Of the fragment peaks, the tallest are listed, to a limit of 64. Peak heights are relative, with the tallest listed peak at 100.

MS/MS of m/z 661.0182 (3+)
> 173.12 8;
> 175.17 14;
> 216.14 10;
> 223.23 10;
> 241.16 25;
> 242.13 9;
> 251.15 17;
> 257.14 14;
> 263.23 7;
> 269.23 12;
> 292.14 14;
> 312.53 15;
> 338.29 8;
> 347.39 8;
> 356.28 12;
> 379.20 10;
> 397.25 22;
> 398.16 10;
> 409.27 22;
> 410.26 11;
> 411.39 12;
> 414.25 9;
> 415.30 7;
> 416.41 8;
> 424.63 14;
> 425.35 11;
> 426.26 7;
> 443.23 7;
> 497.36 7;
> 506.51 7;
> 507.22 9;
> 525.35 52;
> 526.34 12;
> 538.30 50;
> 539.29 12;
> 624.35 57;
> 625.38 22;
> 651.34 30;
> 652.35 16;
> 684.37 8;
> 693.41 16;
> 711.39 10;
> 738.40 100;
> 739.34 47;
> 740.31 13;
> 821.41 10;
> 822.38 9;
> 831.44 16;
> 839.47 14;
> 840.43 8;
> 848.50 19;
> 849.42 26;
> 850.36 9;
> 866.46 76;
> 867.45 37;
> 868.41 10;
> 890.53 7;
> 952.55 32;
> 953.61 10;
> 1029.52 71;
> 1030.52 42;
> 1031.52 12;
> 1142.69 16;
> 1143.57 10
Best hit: [Acetyl]-LLQQVSQIYQSIEFSR, 0.70
Assignments:
> 173.12 8 = ?;
> 175.17 14 = y1;
> 216.14 10 = ?;
> 223.23 10 = ?;
> 241.16 25 = a2;
> 242.13 9 = ?;
> 251.15 17 = b2-H2O;
> 257.14 14 = ?;
> 263.23 7 = b4^2;
> 269.23 12 = b2;
> 292.14 14 = ?;
> 312.53 15 = ?;
> 338.29 8 = ?;
> 347.39 8 = ?;
> 356.28 12 = ?;
> 379.20 10 = b3-H2O;
> 397.25 22 = b3;
> 398.16 10 = ?;
> 409.27 22 = y3;
> 410.26 11 = ?;
> 411.39 12 = ?;
> 414.25 9 = ?;
> 415.30 7 = ?;
> 416.41 8 = ?;
> 424.63 14 = ?;
> 425.35 11 = ?;
> 426.26 7 = ?;
> 443.23 7 = ?;
> 497.36 7 = a4;
> 506.51 7 = y8-H2O^2;
> 507.22 9 = ?;
> 525.35 52 = b4;
> 526.34 12 = b4+i;
> 538.30 50 = y4;
> 539.29 12 = y4+i;
> 624.35 57 = b5;
> 625.38 22 = b5+i;
> 651.34 30 = y5;
> 652.35 16 = y5+i;
> 684.37 8 = ?;
> 693.41 16 = b6-H2O;
> 711.39 10 = b6;
> 738.40 100 = y6;
> 739.34 47 = y6+i;
> 740.31 13 = ?;
> 821.41 10 = b7-H2O;
> 822.38 9 = ?;
> 831.44 16 = ?;
> 839.47 14 = b7;
> 840.43 8 = b7+i;
> 848.50 19 = ?;
> 849.42 26 = y7-NH3;
> 850.36 9 = y7-NH3+i;
> 866.46 76 = y7;
> 867.45 37 = y7+i;
> 868.41 10 = ?;
> 890.53 7 = ?;
> 952.55 32 = b8;
> 953.61 10 = b8+i;
> 1029.52 71 = y8;
> 1030.52 42 = y8+i;
> 1031.52 12 = ?;
> 1142.69 16 = y9;
> 1143.57 10 = y9+i

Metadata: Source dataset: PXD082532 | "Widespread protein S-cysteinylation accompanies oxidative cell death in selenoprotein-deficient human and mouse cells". The study covers Homo sapiens and Mus musculus. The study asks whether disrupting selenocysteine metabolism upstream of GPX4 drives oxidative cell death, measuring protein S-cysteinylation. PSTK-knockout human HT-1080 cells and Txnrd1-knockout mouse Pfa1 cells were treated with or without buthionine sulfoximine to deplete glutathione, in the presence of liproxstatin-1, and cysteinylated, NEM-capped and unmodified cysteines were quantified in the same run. Sample details: extract: in-gel tryptic digest. Proteins were digested with trypsin. The instrument was Orbitrap Fusion Lumos, and the fragmentation method was HCD. Fragments were measured at unit resolution, so match them within 0.5 m/z.